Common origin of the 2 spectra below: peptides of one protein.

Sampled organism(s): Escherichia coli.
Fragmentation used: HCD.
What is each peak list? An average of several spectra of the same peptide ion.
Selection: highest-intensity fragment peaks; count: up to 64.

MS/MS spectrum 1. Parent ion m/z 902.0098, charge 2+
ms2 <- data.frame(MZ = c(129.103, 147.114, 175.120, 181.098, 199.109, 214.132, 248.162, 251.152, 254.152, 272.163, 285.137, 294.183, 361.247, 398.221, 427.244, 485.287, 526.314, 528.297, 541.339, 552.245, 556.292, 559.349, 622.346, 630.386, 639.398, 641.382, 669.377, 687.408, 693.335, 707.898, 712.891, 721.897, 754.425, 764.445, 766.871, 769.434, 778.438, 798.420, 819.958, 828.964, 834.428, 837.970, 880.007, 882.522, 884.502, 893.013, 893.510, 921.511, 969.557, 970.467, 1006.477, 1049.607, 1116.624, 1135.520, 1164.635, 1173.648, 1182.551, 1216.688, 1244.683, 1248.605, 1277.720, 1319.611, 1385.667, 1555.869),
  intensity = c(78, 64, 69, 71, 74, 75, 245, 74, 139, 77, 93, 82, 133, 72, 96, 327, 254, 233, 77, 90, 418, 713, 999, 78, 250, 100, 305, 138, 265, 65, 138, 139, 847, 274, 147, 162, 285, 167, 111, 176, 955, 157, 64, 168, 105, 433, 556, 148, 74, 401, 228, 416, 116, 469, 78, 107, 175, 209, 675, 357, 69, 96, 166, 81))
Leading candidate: GRNVVLDKSFGAPTITK
Match probability: 99%
What each peak is: {"754.425": "b_7", "559.349": "y_5", "1244.683": "b_12", "893.510": "precursor-NH3^2", "893.013": "precursor-H2O^2", "1049.607": "y_10", "778.438": "b_15^2", "526.314": "b_5", "639.398": "b_6", "248.162": "y_2", "1216.688": "a_12", "828.964": "b_16^2", "882.522": "b_8", "769.434": "b_15-H2O^2", "921.511": "y_9", "721.897": "b_14^2", "687.408": "y_7", "712.891": "b_14-H2O^2", "361.247": "y_3", "1116.624": "b_10", "819.958": "b_16-H2O^2", "1173.648": "b_11", "427.244": "b_4", "1555.869": "b_15", "129.103": "y_1-H2O", "1164.635": "y_11", "630.386": "y_6", "541.339": "y_5-H2O", "214.132": "b_2", "969.557": "b_9", "199.109": "int PT", "181.098": "int PT-H2O", "1277.720": "y_12", "147.114": "y_1"}

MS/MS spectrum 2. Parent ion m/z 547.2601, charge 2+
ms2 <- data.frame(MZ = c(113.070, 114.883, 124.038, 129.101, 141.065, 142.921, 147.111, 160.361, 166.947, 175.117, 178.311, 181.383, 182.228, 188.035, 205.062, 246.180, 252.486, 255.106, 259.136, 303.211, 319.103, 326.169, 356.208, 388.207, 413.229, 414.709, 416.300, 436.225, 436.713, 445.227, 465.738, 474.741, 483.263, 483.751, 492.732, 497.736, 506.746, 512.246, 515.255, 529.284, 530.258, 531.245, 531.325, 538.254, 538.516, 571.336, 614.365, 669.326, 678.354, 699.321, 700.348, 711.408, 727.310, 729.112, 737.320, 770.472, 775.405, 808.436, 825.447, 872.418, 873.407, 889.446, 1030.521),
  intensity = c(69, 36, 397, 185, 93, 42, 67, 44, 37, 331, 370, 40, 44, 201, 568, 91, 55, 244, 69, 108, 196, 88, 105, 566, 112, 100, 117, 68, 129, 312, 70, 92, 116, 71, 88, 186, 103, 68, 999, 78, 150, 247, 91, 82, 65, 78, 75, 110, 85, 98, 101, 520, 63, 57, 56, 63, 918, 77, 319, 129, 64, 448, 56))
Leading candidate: GM(+15.99)NPM(+15.99)DLKR
Match probability: 99%
What each peak is: {"515.255": "precursor-CH4SO^2", "775.405": "y_6", "205.062": "b_2", "388.207": "y_6^2", "711.408": "y_6-CH4SO", "889.446": "y_7", "175.117": "y_1", "825.447": "y_7-CH4SO", "445.227": "y_7^2", "255.106": "b_3-CH4SO", "319.103": "b_3", "436.713": "y_7-NH3^2", "872.418": "y_7-NH3", "413.229": "y_7-CH4SO^2", "303.211": "y_2", "356.208": "y_6-CH4SO^2", "141.065": "b_2-CH4SO", "531.325": "y_4", "678.354": "y_5", "538.254": "precursor-H2O^2", "436.225": "y_7-H2O^2", "873.407": "y_7-NH3 isotope", "727.310": "b_7-CH4SO"}

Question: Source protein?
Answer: Chaperonin GroEL (groEL, P0A6F5).

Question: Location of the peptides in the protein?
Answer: GRNVVLDKSFGAPTITK (35-51), GMNPMDLKR (110-118).

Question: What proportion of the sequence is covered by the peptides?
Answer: Together they cover 26 out of 548 residues (5%).